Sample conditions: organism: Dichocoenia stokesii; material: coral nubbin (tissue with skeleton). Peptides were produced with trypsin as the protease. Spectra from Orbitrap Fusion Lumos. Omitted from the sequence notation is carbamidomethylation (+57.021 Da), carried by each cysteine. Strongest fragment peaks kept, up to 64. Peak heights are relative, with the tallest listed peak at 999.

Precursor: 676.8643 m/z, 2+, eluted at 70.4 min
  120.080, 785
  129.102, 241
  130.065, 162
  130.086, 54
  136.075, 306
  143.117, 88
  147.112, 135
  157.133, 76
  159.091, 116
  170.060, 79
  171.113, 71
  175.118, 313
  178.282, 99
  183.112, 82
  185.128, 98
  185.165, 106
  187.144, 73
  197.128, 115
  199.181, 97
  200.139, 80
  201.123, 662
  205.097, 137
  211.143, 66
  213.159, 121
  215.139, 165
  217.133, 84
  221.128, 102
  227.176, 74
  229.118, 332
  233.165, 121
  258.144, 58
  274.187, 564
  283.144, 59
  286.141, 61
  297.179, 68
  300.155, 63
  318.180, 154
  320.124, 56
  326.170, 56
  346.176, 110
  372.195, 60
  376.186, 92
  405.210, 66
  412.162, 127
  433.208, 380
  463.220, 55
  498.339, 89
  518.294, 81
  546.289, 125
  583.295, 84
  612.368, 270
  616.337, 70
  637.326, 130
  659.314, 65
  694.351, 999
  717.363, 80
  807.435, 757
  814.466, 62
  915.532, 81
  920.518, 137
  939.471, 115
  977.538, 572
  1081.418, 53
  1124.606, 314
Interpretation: DIFGLIGFTDVR
Conf.: almost certain
Elemental formula: C63H97N15O18 | Intensity explained: 63% | Cleavages seen: 8 of 11 | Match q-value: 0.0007 | Neutral mass: 1351.714 Da | Residues the ladder does not order: D1-I2, F8-D10
Assigned peaks:
| m/z | ion |
|---|---|
| 120.08 | immonium F |
| 143.12 | internal GL-CO |
| 171.11 | internal GL |
| 175.12 | y1 |
| 199.18 | internal LI-CO |
| 201.12 | a2 |
| 205.10 | internal FG |
| 227.18 | internal LI |
| 229.12 | b2 |
| 274.19 | y2 |
| 318.18 | internal IFG |
| 376.19 | b3 |
| 405.21 | a4 |
| 433.21 | b4 |
| 463.22 | internal FTDV |
| 518.29 | a5 |
| 546.29 | b5 |
| 637.33 | y5 |
| 694.35 | y6 |
| 807.44 | y7 |
| 920.52 | y8 |
| 977.54 | y9 |
| 1124.61 | y10 |